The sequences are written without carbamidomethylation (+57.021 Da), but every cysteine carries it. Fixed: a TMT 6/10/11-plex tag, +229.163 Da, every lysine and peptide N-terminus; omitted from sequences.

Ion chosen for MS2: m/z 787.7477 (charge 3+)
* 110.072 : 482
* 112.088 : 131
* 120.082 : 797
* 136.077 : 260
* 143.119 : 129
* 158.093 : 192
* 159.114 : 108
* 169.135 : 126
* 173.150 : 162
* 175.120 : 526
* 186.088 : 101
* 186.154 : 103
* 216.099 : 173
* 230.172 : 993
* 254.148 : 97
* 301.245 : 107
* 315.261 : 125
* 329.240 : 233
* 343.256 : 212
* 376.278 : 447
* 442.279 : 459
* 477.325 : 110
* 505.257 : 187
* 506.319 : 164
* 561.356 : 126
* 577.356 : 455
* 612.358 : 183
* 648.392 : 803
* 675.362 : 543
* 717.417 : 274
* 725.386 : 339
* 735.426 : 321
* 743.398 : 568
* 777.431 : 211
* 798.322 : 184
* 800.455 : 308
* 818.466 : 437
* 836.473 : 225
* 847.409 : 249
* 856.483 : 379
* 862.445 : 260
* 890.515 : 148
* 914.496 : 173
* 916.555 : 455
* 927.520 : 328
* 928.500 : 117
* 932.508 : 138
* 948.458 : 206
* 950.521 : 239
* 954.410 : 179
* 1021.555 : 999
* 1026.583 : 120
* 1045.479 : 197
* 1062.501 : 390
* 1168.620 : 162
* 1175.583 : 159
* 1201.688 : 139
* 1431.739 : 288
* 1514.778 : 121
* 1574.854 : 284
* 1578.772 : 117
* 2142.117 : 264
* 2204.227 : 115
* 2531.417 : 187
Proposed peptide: DVKDVADDDM(ox)ILDIGPR [90%]
Formula: C95[13C]8H171N23[15N]2O35S
Monoisotopic mass: 2360.2299 Da
Share of listed intensity explained: 19%
Cleavages seen: 6 of 16
Measured neutral mass: 2360.221 Da
Fragment annotation: {"112.088": "immonium R-NH3", "158.093": "y1-NH3", "175.120": "y1", "230.172": "cleaved tag", "442.279": "y4", "916.555": "b4", "1201.688": "b7", "1431.739": "b9", "1514.778": "b10-CH4SO", "1578.772": "b10"}

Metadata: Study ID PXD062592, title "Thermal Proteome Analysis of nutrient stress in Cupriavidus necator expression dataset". The sample under study is from Cupriavidus necator H16. Cells lysed in urea or heated over a 30–100 °C gradient then lysed; tryptic digestion, TMT-10plex labelling for thermal profiling; nano-LC C18, 300 min gradient; Q Exactive positive mode, top-12 DDA HCD; MaxQuant search. Sample details: strain: H16; material: cells. Cleavage enzyme: trypsin. Which instrument? Q Exactive. The software merged each recognised isotope cluster into one peak at charge 1.